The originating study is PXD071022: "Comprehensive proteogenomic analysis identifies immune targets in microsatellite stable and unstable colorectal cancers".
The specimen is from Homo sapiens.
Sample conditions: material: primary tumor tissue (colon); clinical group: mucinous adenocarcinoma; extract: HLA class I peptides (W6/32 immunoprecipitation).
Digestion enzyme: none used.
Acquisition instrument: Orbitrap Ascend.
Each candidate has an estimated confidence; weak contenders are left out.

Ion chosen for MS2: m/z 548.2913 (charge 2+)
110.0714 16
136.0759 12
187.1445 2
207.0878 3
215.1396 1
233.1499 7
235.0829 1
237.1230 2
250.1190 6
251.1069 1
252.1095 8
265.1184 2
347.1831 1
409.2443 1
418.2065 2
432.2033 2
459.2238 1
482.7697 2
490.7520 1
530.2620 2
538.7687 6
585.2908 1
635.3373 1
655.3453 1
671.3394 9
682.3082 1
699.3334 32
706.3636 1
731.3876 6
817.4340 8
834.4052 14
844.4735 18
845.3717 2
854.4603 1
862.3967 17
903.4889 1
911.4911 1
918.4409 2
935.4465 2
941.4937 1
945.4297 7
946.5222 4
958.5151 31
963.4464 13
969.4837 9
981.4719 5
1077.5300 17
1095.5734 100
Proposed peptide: HNINRPLTM
P(correct): 99%
Modified residues: none
Molecular formula: C46H78N16O13S
Monoisotopic mass: 1094.5655 Da
Share of listed intensity explained: 49%
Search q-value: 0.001
Organism: Homo sapiens
Observed mass: 1094.568 Da
Peak labels: {"Imm-H": 110.0714, "b2-NH3": 235.0829, "y2": 251.1069, "b2": 252.1095, "b3-H2O": 347.1831, "b5": 635.3373, "y6": 731.3876, "y7": 844.4735, "y8-NH3": 941.4937, "b8": 946.5222, "y8": 958.5151, "p": 1095.5734}
Probable second peptide in the scan: NYARGHYTI (2+), giving y2 233.1499, b6 699.3334, y7 817.4340, b7 862.3967, b8 963.4464